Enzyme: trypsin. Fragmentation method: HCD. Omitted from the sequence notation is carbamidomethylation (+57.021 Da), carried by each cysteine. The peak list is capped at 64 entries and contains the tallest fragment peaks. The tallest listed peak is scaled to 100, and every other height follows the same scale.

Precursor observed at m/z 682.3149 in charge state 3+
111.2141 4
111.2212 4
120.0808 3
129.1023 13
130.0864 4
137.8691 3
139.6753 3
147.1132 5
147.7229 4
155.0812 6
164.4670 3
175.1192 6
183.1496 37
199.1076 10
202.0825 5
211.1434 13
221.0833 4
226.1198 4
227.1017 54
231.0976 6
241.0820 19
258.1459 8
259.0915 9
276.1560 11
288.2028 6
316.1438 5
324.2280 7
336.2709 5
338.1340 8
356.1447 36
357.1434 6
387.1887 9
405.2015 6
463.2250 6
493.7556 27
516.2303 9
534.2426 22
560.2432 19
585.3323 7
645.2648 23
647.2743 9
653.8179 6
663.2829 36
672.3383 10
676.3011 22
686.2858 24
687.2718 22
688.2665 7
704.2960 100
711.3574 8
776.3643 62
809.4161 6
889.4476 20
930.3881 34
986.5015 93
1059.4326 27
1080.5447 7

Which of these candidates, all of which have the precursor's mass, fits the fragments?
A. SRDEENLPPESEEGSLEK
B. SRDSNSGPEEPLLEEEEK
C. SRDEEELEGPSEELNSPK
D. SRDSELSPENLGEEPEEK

Choice B, SRDSNSGPEEPLLEEEEK.

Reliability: 99%
Peak annotations: 147.1132 y1, 276.1560 y2, 405.2015 y3, 534.2426 y4, 663.2829 y5, 776.3643 y6, 889.4476 y7, 986.5015 y8, 493.7556 y8++, 560.2432 b5, 647.2743 b6, 704.2960 b7, 930.3881 b9, 1059.4326 b10, 129.1023 y1-H2O, 130.0864 y1-NH3, 258.1459 y2-H2O, 387.1887 y3-H2O, 516.2303 y4-H2O, 645.2648 y5-H2O, 686.2858 b7-H2O, 687.2718 b7-NH3, 676.3011 parent-H2O+++, 155.0812 internal GP, 183.1496 internal PL-CO, 199.1076 internal PE-CO, 202.0825 internal SN, 211.1434 internal PL, 227.1017 internal PE, 231.0976 internal EE-CO, 241.0820 internal EE-H2O, 259.0915 internal EE, 324.2280 internal PLL, 338.1340 internal PEE-H2O, 356.1447 internal PEE, 711.3574 internal PLLEEE